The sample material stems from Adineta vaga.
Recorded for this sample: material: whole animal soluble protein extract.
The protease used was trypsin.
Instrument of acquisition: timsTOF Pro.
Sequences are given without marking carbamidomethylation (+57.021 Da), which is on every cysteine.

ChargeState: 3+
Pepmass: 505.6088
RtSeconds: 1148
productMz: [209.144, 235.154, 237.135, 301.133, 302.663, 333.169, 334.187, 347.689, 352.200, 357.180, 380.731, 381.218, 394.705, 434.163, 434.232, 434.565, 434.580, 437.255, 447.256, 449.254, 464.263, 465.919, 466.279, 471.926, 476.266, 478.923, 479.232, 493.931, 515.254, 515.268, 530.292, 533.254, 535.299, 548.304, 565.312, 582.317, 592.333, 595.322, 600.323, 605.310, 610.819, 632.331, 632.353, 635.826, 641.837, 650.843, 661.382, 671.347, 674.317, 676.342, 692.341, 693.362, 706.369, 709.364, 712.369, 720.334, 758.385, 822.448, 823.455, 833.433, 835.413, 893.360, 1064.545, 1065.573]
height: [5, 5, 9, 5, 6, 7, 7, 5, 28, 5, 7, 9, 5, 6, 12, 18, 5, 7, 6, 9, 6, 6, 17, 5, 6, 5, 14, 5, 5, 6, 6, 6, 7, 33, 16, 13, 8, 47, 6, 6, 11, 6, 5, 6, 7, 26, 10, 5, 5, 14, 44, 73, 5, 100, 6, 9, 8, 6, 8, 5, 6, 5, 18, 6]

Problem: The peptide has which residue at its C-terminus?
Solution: The residue is arginine (R).

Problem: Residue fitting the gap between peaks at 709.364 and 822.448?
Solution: gap=113.084; residue=leucine or isoleucine (L/I); residue mass=113.084

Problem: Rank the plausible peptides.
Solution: TLHVNQLNEYKR
Est. probability: 0.99

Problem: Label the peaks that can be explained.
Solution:
| m/z | ion |
|---|---|
| 466.28 | y3 |
| 595.32 | y4 |
| 709.36 | y5 |
| 822.45 | y6 |
| 1064.55 | y8 |
| 582.32 | y9++ |
| 650.84 | y10++ |
| 434.23 | y10+++ |
| 471.93 | y11+++ |
| 352.20 | b3 |
| 565.31 | b5 |
| 693.36 | b6 |
| 449.25 | y3-NH3 |
| 692.34 | y5-NH3 |
| 641.84 | y10-H2O++ |
| 334.19 | b3-H2O |
| 676.34 | b6-NH3 |
| 237.14 | internal HV |
| 357.18 | internal LNE |
| 464.26 | internal LHVN |
| 434.57 | y10+++ iso1 |